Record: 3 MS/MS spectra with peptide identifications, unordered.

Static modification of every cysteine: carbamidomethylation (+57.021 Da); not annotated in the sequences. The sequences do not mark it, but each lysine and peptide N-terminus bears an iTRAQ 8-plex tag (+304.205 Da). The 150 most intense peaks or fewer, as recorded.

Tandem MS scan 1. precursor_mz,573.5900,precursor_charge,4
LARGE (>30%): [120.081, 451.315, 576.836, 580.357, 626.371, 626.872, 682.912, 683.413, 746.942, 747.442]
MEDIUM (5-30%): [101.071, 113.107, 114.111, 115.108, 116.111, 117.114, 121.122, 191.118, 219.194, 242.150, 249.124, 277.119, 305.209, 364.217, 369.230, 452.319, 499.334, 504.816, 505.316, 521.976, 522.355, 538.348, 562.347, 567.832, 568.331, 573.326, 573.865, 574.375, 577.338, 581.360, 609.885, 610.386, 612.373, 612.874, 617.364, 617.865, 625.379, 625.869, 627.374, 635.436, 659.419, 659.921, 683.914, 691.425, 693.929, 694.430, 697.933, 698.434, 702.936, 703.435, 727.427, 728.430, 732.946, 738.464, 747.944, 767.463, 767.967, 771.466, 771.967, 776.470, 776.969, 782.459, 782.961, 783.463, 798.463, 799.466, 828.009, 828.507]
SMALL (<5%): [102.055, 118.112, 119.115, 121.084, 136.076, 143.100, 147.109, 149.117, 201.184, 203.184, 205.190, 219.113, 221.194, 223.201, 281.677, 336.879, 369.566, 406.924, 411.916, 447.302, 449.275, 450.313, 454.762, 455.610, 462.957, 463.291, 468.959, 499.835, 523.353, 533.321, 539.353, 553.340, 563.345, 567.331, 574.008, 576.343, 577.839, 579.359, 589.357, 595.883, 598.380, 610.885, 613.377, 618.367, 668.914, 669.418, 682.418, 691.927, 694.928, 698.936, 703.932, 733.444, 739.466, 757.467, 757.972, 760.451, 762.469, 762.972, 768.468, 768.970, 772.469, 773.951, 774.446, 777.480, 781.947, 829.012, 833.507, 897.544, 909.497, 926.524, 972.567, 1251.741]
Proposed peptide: ERPPLPASVLQAFEK with an M+1 precursor (very strong)
Share of listed intensity explained: 58%; Observed mass: 2290.331 Da (M+1 peak)
Annotation:
* 451.315 = y1+
* 580.357 = y2+
* 727.427 = y3+
* 364.217 = y3++
* 798.463 = y4+
* 926.524 = y5+
* 897.544 = b5+
* 449.275 = b5++
* 533.321 = b7++
* 576.836 = b8++
* 1251.741 = b9+
* 626.371 = b9++
* 682.912 = b10++
* 746.942 = b11++
* 782.459 = b12++
* 562.347 = y2-H2O+
* 281.677 = y2-H2O++
* 909.497 = y5-NH3+
* 454.762 = y5-H2O++
* 567.832 = b8-H2O++
* 617.364 = b9-H2O++
* 773.951 = b12-NH3++
* 659.419 = a3+
* 191.118 = internal-AF-CO
* 219.113 = internal-AF
* 242.150 = internal-LQ
* 249.124 = internal-FE-CO
* 277.119 = internal-FE
* 101.071 = Q immonium
* 102.055 = E immonium
* 305.209 = intact tag
* 113.107 = tag reporter
* 114.111 = tag reporter
* 115.108 = tag reporter
* 116.111 = tag reporter
* 117.114 = tag reporter
* 118.112 = tag reporter
* 119.115 = tag reporter
* 121.122 = tag reporter
* 452.319 = y1+ M+1
* 563.345 = y2-H2O+ M+1
* 568.331 = b8-H2O++ M+1
* 577.338 = b8++ M+1
* 577.839 = b8++ M+2
* 581.360 = y2+ M+1
* 617.865 = b9-H2O++ M+1
* 618.367 = b9-H2O++ M+2
* 626.872 = b9++ M+1
* 627.374 = b9++ M+2
* 683.413 = b10++ M+1
* 683.914 = b10++ M+2
* 728.430 = y3+ M+1
* 747.442 = b11++ M+1
* 747.944 = b11++ M+2
* 774.446 = b12-NH3++ M+1
* 782.961 = b12++ M+1
* 783.463 = b12++ M+2
* 799.466 = y4+ M+1

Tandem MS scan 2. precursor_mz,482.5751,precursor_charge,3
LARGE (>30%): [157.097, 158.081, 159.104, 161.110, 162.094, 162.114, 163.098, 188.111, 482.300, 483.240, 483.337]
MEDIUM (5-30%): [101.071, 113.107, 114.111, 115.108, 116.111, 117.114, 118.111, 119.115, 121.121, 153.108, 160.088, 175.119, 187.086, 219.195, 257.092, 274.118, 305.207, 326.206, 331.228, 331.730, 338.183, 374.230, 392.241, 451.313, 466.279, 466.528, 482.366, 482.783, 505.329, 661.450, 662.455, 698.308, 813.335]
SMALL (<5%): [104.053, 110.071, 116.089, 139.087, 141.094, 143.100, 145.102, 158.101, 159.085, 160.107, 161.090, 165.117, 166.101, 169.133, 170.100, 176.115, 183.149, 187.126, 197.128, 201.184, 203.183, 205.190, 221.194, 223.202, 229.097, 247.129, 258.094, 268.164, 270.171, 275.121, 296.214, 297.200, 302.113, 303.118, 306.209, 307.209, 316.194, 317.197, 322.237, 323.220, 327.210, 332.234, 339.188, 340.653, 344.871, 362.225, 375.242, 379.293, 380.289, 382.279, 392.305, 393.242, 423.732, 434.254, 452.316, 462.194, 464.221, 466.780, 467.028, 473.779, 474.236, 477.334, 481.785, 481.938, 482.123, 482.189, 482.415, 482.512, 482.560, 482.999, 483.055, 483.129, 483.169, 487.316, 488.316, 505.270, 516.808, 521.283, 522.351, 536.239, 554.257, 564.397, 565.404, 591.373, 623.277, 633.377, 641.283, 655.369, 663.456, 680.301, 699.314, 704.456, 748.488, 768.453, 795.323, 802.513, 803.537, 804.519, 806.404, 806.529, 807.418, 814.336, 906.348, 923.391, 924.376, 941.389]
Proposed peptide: SLQDGSSQ(+0.98)YR (strong)
Share of listed intensity explained: 17%; Observed mass: 1444.703 Da
Annotation:
* 175.119 = y1+
* 338.183 = y2+
* 554.257 = y4+
* 641.283 = y5+
* 698.308 = y6+
* 813.335 = y7+
* 941.389 = y8+
* 392.241 = b1+
* 505.329 = b2+
* 633.377 = b3+
* 536.239 = y4-H2O+
* 623.277 = y5-H2O+
* 680.301 = y6-H2O+
* 340.653 = y6-H2O++
* 795.323 = y7-H2O+
* 923.391 = y8-H2O+
* 924.376 = y8-NH3+
* 462.194 = y8-H2O++
* 487.316 = b2-H2O+
* 477.334 = a2+
* 101.071 = Q immonium
* 113.107 = tag reporter
* 114.111 = tag reporter
* 115.108 = tag reporter
* 116.111 = tag reporter
* 117.114 = tag reporter
* 118.111 = tag reporter
* 119.115 = tag reporter
* 121.121 = tag reporter
* 339.188 = y2+ M+1
* 393.242 = b1+ M+1
* 488.316 = b2-H2O+ M+1
* 699.314 = y6+ M+1
* 814.336 = y7+ M+1

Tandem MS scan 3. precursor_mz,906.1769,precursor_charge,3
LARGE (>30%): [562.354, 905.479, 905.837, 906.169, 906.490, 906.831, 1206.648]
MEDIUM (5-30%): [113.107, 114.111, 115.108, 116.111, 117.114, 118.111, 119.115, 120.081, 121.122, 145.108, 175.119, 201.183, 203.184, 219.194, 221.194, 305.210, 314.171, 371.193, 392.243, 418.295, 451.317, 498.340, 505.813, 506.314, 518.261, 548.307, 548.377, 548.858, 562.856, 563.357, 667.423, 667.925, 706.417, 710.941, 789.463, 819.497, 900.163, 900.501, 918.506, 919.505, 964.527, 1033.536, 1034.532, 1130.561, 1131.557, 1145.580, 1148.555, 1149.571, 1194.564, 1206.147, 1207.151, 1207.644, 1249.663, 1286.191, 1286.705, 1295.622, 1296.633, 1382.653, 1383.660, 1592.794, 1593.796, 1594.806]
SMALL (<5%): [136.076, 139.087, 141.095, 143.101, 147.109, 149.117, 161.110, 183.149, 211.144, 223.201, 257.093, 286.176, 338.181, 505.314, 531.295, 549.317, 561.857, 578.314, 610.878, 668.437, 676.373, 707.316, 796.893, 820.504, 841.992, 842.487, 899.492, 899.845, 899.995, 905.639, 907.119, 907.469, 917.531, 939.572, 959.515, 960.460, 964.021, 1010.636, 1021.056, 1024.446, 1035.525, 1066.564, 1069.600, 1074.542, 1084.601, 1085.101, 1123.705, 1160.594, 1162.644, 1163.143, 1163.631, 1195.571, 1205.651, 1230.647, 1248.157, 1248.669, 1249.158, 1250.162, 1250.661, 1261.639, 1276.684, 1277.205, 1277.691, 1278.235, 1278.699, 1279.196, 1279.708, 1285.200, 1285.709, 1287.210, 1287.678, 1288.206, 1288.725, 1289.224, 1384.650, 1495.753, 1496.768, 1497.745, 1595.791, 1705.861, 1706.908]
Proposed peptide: SWKLPLSFDDELQPLYR with an M+1 precursor (very strong)
Share of listed intensity explained: 57%; Observed mass: 2715.509 Da (M+1 peak)
Annotation:
* 175.119 = y1+
* 338.181 = y2+
* 548.307 = y4+
* 676.373 = y5+
* 789.463 = y6+
* 918.506 = y7+
* 1033.536 = y8+
* 1148.555 = y9+
* 1295.622 = y10+
* 1382.653 = y11+
* 1495.753 = y12+
* 1592.794 = y13+
* 796.893 = y13++
* 1705.861 = y14+
* 1069.600 = y15++
* 1162.644 = y16++
* 392.243 = b1+
* 578.314 = b2+
* 1010.636 = b3+
* 505.813 = b3++
* 1123.705 = b4+
* 562.354 = b4++
* 610.878 = b5++
* 667.423 = b6++
* 710.941 = b7++
* 841.992 = b9++
* 899.492 = b10++
* 964.021 = b11++
* 1084.601 = b13++
* 531.295 = y4-NH3+
* 1130.561 = y9-H2O+
* 899.845 = precursor-H2O+++
* 900.163 = precursor-NH3+++
* 905.837 = precursor+++
* 183.149 = internal-LP-CO
* 211.144 = internal-LP
* 371.193 = internal-ELQ
* 136.076 = Y immonium
* 305.210 = intact tag
* 113.107 = tag reporter
* 114.111 = tag reporter
* 115.108 = tag reporter
* 116.111 = tag reporter
* 117.114 = tag reporter
* 118.111 = tag reporter
* 119.115 = tag reporter
* 121.122 = tag reporter
* 506.314 = b3++ M+1
* 562.856 = b4++ M+1
* 563.357 = b4++ M+2
* 667.925 = b6++ M+1
* 842.487 = b9++ M+1
* 899.995 = b10++ M+1
* 900.501 = precursor-NH3+++ M+1
* 906.169 = precursor+++ M+1
* 919.505 = y7+ M+1
* 964.527 = b11++ M+1
* 1034.532 = y8+ M+1
* 1085.101 = b13++ M+1
* 1131.557 = y9-H2O+ M+1
* 1163.143 = y16++ M+1
* 1296.633 = y10+ M+1
* 1383.660 = y11+ M+1
* 1496.768 = y12+ M+1
* 1593.796 = y13+ M+1
* 1594.806 = y13+ M+2

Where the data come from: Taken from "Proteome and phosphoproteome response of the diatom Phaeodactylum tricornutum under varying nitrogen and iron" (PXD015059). The sample under study is from Phaeodactylum tricornutum. The proteins were cleaved with trypsin. Note that the instrument was LTQ Orbitrap Velos.